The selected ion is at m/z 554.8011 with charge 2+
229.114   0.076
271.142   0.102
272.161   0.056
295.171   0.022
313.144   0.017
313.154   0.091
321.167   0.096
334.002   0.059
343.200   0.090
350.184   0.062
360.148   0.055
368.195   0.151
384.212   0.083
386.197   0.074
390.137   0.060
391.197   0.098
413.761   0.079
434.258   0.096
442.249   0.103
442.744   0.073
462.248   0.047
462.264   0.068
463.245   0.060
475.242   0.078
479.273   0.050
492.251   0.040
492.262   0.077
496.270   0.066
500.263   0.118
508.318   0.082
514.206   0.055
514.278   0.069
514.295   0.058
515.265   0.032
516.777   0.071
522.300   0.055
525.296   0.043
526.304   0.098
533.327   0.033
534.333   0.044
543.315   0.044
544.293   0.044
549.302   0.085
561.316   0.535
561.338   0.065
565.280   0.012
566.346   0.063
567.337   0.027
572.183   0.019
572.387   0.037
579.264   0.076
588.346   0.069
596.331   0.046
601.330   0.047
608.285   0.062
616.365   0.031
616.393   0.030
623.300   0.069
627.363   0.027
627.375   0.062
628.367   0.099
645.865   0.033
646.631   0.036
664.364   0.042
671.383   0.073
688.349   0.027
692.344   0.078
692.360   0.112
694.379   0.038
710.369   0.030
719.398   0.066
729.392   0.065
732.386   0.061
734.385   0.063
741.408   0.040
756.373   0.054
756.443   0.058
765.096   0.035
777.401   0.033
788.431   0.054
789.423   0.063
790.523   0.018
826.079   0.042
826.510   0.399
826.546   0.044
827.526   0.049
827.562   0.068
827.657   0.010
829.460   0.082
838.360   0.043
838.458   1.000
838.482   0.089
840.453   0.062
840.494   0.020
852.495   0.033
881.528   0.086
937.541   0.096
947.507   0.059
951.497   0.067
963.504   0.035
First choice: (cam)-NVPNLHVMK
ID confidence: 0.80
Measured neutral mass: 1107.588 Da
Peak annotations: 514.278 = y4, 627.363 = y5, 741.408 = y6, 838.458 = y7, 937.541 = y8, 271.142 = b2, 368.195 = b3, 732.386 = b6, 496.270 = y4-H2O, 350.184 = b3-H2O, 462.248 = internal PNLH, 561.316 = internal PNLHV, 692.360 = internal PNLHVM

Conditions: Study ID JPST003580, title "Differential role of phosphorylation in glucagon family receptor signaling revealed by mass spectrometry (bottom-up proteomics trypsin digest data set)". organism=Homo sapiens. Sample details: strain: FreeStyle 293-F; material: cells; treatment: glucagon (1-29); dose: 1 µM; time: 10 min. Cleaved with trypsin.